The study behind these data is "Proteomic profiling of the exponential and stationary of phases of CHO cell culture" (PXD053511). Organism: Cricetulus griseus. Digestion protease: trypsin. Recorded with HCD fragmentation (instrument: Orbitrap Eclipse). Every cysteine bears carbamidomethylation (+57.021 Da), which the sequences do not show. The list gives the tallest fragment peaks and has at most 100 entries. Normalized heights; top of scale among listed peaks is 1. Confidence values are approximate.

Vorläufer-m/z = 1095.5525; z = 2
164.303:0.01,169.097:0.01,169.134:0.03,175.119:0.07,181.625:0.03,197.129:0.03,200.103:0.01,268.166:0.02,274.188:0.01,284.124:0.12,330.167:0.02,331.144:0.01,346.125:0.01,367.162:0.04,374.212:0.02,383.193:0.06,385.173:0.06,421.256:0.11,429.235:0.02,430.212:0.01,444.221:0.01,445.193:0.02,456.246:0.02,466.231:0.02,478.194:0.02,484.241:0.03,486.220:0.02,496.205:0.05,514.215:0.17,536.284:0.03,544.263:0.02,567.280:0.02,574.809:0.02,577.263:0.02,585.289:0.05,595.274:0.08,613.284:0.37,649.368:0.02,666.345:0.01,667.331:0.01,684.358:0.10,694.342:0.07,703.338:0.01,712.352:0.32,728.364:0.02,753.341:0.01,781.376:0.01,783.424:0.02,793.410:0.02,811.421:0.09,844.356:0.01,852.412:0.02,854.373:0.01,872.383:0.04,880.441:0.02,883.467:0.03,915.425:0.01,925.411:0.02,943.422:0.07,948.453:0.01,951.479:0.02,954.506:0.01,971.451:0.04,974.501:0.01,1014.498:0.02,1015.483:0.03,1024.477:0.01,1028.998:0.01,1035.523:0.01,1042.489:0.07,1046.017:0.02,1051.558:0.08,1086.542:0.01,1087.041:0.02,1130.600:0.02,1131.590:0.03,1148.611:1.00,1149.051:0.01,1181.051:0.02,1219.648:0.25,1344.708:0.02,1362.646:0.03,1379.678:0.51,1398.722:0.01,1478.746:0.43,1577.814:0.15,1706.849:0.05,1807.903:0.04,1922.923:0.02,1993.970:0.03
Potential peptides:
  VPADTEVVCAPPAAYIDFVR (99%)
Theoretical neutral mass: 2189.0827 Da | Backbone bonds with an ion: 18 of 19 | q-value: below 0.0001 | Measured neutral mass: 2189.090 Da | Order not shown by the fragments: A14-Y15
Peak assignments: 1148.611 [y(10)]; 1379.678 [y(12)]; 1478.746 [y(13)]; 613.284 [b(6)]; 712.352 [b(7)]; 1219.648 [y(11)]; 514.215 [PADTE internal]; 1577.814 [y(14)]; 284.124 [PAD internal]; 421.256 [y(3)]; 684.358 [a(7)]; 811.421 [b(8)]; 595.274 [b(6)-H2O]; 1051.558 [y(9)]; 694.342 [b(7)-H2O]; 1042.489 [b(10)]; 175.119 [y(1)]; 383.193 [b(4)]; 385.173 [PADT internal]; 585.289 [a(6)]; 1706.849 [y(15)]; 1807.903 [y(16)]; 971.451 [b(9)]; 197.129 [b(2)]; 883.467 [y(7)]; 484.241 [b(5)]; 1131.590 [y(10)-NH3]; 536.284 [y(4)]; 1993.970 [y(18)]; 1362.646 [y(12)-NH3]; 169.134 [a(2)]; 330.167 [TEV internal]; 429.235 [TEVV internal]; 574.809 [y(10)^2]; 445.193 [DTEV internal]; 268.166 [b(3)]; 1130.600 [y(10)-H2O]; 456.246 [a(5)]; 783.424 [a(8)]; 1922.923 [y(17)]; 649.368 [y(5)]; 1087.041 [precursor-NH3^2]; 1014.498 [a(10)]; 793.410 [b(8)-H2O]; 1046.017 [y(19)^2]; 466.231 [b(5)-H2O]; 1024.477 [b(10)-H2O]; 346.125 [DTE internal]; 954.506 [y(8)]; 274.188 [y(2)]; 1086.542 [precursor-H2O^2]; 331.144 [VCA internal]; 169.097 [PA internal]; 430.212 [VVCA internal]